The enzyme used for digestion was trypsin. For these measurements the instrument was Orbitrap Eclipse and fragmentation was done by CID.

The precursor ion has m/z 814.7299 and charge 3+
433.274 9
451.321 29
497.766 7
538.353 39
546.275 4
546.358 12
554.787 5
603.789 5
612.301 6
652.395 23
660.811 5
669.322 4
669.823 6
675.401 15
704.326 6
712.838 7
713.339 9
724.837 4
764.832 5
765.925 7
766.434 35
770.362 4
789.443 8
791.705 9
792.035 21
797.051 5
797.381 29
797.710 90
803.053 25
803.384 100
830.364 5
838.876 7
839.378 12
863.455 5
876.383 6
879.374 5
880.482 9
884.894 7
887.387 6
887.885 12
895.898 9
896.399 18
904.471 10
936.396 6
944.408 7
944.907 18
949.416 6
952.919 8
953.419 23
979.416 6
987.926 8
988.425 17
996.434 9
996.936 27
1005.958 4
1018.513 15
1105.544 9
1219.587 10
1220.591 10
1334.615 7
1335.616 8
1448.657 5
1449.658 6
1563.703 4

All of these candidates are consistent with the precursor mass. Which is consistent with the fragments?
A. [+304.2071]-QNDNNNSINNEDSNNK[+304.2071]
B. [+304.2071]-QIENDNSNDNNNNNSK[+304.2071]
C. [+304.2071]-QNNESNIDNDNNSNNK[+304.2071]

Answer: B
Matched fragment ions of the b and y series: 3 for A, 20 for B and 9 for C.

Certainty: secure, 99%
Matched peaks:
433.274	b_1
451.321	y_1
497.766	y_6^2
538.353	y_2
546.275	y_7-NH3^2
546.358	b_2
554.787	y_7^2
603.789	y_8-NH3^2
612.301	y_8^2
652.395	y_3
660.811	y_9-NH3^2
669.322	y_9^2
669.823	y_9^2 isotope
675.401	b_3
704.326	y_10-NH3^2
712.838	y_10^2
713.339	y_10^2 isotope
766.434	y_4
789.443	b_4
863.455	y_5-NH3
880.482	y_5
904.471	b_5
996.936	y_15-NH3^2
1018.513	b_6
1105.544	b_7
1219.587	b_8
1220.591	b_8 isotope
1334.615	b_9
1335.616	b_9 isotope
1448.657	b_10
1449.658	b_10 isotope